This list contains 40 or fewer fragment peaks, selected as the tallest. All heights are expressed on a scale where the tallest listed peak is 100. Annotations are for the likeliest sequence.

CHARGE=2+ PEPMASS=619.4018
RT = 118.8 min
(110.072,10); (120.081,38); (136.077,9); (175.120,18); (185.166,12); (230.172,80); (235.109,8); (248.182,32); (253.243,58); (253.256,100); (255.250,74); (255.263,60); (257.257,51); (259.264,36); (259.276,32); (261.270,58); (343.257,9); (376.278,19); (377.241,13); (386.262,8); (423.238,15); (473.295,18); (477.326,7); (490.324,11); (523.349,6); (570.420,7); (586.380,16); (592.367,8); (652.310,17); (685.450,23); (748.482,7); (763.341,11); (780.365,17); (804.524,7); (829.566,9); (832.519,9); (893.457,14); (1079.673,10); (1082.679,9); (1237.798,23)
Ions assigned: 376.278 -> y1; 477.326 -> y2; 748.482 -> y5; 377.241 -> b1; 490.324 -> b2; 1237.798 -> precursor; 120.081 -> Imm-F; 230.172 -> whole tag
Ranking:
- [TMT6plex]-FIGTITK[TMT6plex], 0.90
Elemental formula: C53[13C]8H102N10[15N]2O14; Calculated mass: 1236.7848 Da; Error: +3.5 ppm; Explained intensity: 20%; Organism: Mytilus galloprovincialis

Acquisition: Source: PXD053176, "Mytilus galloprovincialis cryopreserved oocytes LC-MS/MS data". The sample analysed here came from Mytilus galloprovincialis. Recorded for this sample: material: oocytes; multiplexed conditions: seawater control, DMSO 1.5 M, ethylene glycol 1.5 M, each cryoprotectant with flash freezing or monitored slow freezing; fraction: 8. Cleavage enzyme: trypsin. Data acquired on LTQ Orbitrap Elite.